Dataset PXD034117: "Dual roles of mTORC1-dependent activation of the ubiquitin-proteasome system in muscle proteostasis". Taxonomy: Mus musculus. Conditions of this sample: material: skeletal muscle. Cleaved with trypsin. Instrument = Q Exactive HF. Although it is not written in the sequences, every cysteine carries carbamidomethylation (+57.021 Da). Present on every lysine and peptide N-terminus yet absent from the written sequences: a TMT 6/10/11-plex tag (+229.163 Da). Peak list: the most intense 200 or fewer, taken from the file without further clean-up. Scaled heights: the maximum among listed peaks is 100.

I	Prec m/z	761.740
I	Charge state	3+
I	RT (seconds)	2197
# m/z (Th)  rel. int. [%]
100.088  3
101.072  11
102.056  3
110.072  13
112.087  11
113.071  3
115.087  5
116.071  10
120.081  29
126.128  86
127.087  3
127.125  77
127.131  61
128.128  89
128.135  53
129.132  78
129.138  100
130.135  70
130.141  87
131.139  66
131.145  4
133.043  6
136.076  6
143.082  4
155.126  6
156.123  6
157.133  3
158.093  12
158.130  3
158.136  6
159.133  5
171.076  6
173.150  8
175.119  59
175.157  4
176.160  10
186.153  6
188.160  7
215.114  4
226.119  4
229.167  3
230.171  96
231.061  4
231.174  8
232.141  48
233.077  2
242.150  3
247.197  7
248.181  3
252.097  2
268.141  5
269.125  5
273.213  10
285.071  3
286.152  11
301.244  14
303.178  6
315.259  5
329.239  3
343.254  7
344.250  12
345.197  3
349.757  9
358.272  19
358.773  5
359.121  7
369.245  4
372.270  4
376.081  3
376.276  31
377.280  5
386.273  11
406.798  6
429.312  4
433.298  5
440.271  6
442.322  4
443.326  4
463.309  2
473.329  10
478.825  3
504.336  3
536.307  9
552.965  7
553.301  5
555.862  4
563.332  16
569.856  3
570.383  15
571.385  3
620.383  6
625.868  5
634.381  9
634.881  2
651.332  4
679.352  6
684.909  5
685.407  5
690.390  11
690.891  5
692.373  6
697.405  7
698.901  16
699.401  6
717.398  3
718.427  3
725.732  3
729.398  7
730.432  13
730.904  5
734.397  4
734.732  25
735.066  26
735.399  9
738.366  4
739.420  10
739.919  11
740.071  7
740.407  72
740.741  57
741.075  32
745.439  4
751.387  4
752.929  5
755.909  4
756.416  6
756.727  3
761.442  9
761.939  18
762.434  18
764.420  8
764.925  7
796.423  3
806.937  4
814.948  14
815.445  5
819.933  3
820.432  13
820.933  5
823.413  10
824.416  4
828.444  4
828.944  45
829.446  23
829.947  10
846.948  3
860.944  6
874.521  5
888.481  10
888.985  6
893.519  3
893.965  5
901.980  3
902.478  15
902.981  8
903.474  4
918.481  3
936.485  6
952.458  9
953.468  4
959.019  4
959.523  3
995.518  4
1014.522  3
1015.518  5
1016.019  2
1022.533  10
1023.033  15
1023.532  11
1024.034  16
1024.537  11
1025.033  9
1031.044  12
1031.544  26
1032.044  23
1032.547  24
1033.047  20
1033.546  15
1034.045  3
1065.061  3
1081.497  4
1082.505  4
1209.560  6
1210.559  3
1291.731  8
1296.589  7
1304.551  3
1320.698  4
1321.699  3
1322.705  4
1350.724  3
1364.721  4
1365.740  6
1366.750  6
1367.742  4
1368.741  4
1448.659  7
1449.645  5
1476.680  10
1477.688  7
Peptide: RKPM[Oxidation]SQEEMEFIQR - 0.99
Mods: oxidation on M4
Molecular formula: C92[13C]8H165N25[15N]2O29S2
Monoisotopic mass: 2282.1917 Da
Bonds covered: 11 of 13
Measured neutral mass: 2282.198 Da
Order not fixed by the main ion series: P3-M4, F11-I12
Peak annotations: 101.072 Imm-Q, 102.056 Imm-E, 112.087 Imm-R-NH3, 120.081 Imm-F, 126.128 reporter, 127.125 reporter, 127.131 reporter, 128.128 reporter, 128.135 reporter, 129.132 reporter, 129.138 reporter, 130.135 reporter, 130.141 reporter, 131.139 reporter, 131.145 reporter, 158.093 y1-NH3, 175.119 y1, 230.171 cleaved tag, 231.174 cleaved tag 13C, 286.152 y2-NH3, 303.178 y2, 372.270 b2++, 386.273 b1, 563.332 y4, 692.373 y5, 730.904 b8++, 740.407 prec-CH4SO+++, 740.741 prec-CH4SO+++ 13C, 741.075 prec-CH4SO+++ 13C2, 796.423 b9++, 823.413 y6, 824.416 y6 13C, 860.944 b10++, 952.458 y7, 953.468 y7 13C, 1081.497 y8, 1082.505 y8 13C, 1209.560 y9, 1210.559 y9 13C, 1296.589 y10, 1476.680 y12-CH4SO, 1477.688 y12-CH4SO 13C